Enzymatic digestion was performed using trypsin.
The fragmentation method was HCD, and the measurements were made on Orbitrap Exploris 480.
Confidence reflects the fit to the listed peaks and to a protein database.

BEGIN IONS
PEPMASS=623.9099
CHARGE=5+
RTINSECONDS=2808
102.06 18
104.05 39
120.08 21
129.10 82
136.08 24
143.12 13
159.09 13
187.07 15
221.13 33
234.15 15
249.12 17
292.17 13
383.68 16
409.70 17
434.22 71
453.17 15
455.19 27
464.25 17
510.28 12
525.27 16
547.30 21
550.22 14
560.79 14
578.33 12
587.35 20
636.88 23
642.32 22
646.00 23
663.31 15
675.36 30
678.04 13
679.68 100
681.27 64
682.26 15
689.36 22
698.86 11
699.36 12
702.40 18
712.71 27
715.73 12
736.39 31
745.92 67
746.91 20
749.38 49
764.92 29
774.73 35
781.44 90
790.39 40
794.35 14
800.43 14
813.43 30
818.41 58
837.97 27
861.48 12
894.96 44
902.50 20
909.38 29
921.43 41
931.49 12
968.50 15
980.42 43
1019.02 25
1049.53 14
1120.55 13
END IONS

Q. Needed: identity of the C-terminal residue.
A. It is arginine (R).

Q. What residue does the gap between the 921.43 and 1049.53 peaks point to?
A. Measured gap 128.10 versus residue mass 128.09: a match to lysine (K).

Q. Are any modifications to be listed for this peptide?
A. None to report.

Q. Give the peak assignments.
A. [(434.22, "y4"), (547.30, "y5 +L"), (675.36, "y6 +Q"), (790.39, "y7 +D"), (921.43, "y8 +M"), (1049.53, "y9 +K"), (525.27, "y9++"), (560.79, "y10++ +A"), (642.32, "y11++ +Y"), (698.86, "y12++ +L"), (749.38, "y13++ +T"), (813.43, "y14++ +K"), (894.96, "y15++ +Y"), (968.50, "y16++ +F"), (646.00, "y16+++"), (1019.02, "y17++ +T"), (679.68, "y17+++"), (712.71, "y18+++ +V"), (736.39, "y19+++ +A"), (774.73, "y20+++ +D"), (681.27, "b6"), (794.35, "b7 +L"), (909.38, "b8 +D"), (455.19, "b8++"), (980.42, "b9 +A"), (187.07, "internal GE"), (221.13, "internal TF-CO"), (249.12, "internal TF"), (292.17, "internal YK"), (453.17, "internal HGEE"), (550.22, "internal PHGEE"), (663.31, "internal PHGEEL"), (102.06, "E immonium"), (104.05, "M immonium"), (120.08, "F immonium"), (136.08, "Y immonium"), (699.36, "y12++ isotope")]

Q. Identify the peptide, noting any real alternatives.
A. MPHGEELDAVTFYKTLYAKMDQLGMAR
Certainty: confident
Likely interfering peptide: KTFSPQEIASMVLAKLKADAESK (4+), giving y2 234.15, b4 464.25, b6 689.36, b7 818.41, b8 931.49